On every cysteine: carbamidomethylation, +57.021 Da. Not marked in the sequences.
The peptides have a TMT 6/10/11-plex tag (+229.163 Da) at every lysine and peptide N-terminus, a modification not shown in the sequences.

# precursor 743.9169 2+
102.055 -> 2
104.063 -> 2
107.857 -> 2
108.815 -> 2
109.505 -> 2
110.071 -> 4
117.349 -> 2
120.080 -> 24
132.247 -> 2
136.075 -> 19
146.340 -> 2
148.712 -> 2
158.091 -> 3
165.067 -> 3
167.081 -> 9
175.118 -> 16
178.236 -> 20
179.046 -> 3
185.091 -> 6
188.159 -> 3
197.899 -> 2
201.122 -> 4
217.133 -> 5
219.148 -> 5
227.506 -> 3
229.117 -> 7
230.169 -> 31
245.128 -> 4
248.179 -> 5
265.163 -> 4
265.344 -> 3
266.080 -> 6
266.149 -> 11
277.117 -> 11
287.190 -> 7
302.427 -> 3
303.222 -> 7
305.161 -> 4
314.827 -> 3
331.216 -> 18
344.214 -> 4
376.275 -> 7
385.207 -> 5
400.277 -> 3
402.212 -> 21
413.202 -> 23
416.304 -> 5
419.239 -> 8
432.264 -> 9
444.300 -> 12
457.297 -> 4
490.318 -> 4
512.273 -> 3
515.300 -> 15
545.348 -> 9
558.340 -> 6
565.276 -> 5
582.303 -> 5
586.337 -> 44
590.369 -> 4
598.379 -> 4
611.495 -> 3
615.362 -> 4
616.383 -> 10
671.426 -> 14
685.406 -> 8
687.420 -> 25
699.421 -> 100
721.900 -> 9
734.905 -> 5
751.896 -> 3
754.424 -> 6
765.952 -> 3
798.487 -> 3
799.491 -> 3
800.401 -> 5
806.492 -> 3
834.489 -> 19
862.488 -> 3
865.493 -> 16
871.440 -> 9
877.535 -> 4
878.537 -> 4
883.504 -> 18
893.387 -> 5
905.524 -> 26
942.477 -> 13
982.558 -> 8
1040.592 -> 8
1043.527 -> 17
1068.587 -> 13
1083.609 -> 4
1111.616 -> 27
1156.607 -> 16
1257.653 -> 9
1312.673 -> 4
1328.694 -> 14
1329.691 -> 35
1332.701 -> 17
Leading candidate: TITAAFAYPFR
Estimated confidence: firm
Runners-up: n/a
Mods: only the fixed ones; Formula: C69[13C]4H108N15[15N]O17; Bonds covered: 9 of 10; Organism: Felis catus
Fragment matches: y(1) = 175.12; y(3) = 419.24; y(4) = 582.30; y(6) = 800.40; y(7) = 871.44; y(8) = 942.48; y(9) = 1043.53; y(10) = 1156.61; b(1) = 331.22; b(2) = 444.30; b(3) = 545.35; b(4) = 616.38; b(5) = 687.42; b(6) = 834.49; b(7) = 905.52; b(8) = 1068.59; y(1)-NH3 = 158.09; y(2)-NH3 = 305.16; y(3)-NH3 = 402.21; y(4)-NH3 = 565.28; b(4)-H2O = 598.38; a(1) = 303.22; a(2) = 416.30; a(6) = 806.49; a(7) = 877.54; a(8) = 1040.59; precursor-H2O²⁺ = 734.91; imm. F = 120.08; imm. Y = 136.08; whole tag = 230.17; a(7)+i = 878.54

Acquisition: The sample derives from Felis catus. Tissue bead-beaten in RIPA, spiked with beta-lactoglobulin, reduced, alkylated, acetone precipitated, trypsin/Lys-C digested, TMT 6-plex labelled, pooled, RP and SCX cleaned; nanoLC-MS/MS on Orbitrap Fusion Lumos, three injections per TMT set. The sample: material: kidney cortex. Proteins were subjected to digestion with trypsin. Mass spectrometer: Orbitrap Fusion Lumos.